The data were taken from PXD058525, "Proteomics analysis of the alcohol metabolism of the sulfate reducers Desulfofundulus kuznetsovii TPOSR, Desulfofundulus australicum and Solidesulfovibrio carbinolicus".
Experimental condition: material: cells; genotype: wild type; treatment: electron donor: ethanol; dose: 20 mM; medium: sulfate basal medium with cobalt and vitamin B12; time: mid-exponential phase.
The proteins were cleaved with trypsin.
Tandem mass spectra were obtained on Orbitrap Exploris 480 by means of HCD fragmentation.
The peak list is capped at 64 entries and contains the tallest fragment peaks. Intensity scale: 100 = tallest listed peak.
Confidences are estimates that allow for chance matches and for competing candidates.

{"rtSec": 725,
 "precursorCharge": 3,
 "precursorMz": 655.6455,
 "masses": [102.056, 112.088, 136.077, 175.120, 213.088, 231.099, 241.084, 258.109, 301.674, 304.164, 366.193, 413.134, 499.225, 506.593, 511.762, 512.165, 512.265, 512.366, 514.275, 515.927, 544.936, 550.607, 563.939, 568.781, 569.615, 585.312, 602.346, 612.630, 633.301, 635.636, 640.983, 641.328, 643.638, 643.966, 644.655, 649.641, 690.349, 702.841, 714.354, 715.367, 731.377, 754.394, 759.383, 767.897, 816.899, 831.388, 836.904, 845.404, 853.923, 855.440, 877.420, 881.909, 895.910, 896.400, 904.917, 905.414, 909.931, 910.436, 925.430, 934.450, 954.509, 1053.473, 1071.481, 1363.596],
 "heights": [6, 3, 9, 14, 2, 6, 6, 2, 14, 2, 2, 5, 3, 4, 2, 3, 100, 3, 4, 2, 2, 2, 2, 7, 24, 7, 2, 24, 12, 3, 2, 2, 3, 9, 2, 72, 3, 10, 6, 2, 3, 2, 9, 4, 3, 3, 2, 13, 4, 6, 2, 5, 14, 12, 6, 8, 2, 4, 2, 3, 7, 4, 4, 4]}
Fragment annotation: 102.056 = a1; 112.088 = Imm-R-NH3; 136.077 = Imm-Y; 175.120 = y1; 231.099 = a2; 241.084 = b2-H2O; 301.674 = y5++; 304.164 = y2; 366.193 = y6++; 413.134 = b4-H2O; 499.225 = b9-NH3++; 511.762 = y9++; 514.275 = y4-NH3; 550.607 = y14+++; 568.781 = y10++; 569.615 = y15+++; 585.312 = y5-NH3; 602.346 = y5; 612.630 = y16+++; 633.301 = y11++; 649.641 = precursor-H2O+++; 702.841 = y12-NH3++; 714.354 = y6-NH3; 731.377 = y6; 759.383 = y13-NH3++; 767.897 = y13++; 816.899 = y14-NH3++; 831.388 = b15++; 845.404 = y15-NH3++; 853.923 = y15++; 877.420 = y7-NH3; 895.910 = b16++; 909.931 = y16-NH3++; 910.436 = y16-NH3++ 13C; 934.450 = y8-NH3; 1053.473 = b10-H2O; 1071.481 = b10; 1363.596 = b12
Sequence: EEGDLRENAGYEAARER, probability 99%
Calculated monoisotopic mass: 1963.8984 Da | Mass error: +8.3 ppm | Intensity explained: 62% | Cleavages seen: 12 of 16 | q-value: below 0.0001 | Protein match: Transcription elongation factor GreA (greA, A0A4P6HQN0) | Residues: 37-53 | Measured neutral mass: 1963.915 Da | Order not fixed by the main ion series: L5-R6, A9-G10, A13-R15